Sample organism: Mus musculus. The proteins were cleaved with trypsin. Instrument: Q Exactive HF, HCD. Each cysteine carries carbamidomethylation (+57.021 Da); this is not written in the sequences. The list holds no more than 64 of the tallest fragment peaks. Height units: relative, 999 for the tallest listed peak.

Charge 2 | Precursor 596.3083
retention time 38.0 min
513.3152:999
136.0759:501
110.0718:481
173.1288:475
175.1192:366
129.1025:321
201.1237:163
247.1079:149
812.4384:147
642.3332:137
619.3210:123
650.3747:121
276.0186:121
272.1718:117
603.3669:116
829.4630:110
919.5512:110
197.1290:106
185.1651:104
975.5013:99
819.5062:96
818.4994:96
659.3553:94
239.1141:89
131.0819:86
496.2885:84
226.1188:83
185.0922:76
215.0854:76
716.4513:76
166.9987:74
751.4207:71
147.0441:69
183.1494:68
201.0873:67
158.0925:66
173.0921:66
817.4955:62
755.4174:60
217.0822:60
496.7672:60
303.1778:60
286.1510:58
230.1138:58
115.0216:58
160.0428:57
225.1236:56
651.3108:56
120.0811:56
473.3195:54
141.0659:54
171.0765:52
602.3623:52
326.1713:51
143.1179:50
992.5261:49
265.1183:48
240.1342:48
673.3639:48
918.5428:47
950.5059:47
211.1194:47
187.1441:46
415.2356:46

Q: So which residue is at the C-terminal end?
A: That is arginine (R).

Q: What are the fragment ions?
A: 175.1192: y1 | 303.1778: y2 | 513.3152: y4 | 650.3747: y5 | 751.4207: y6 | 225.1236: b2 | 326.1713: b3 | 158.0925: y1-NH3 | 286.1510: y2-NH3 | 496.2885: y4-NH3 | 197.1290: a2 | 110.0718: imm. H

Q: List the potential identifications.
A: (-17.03)-QLTDTHPIQR
Assignment confidence: probable, 90%

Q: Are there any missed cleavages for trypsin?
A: Count: 0.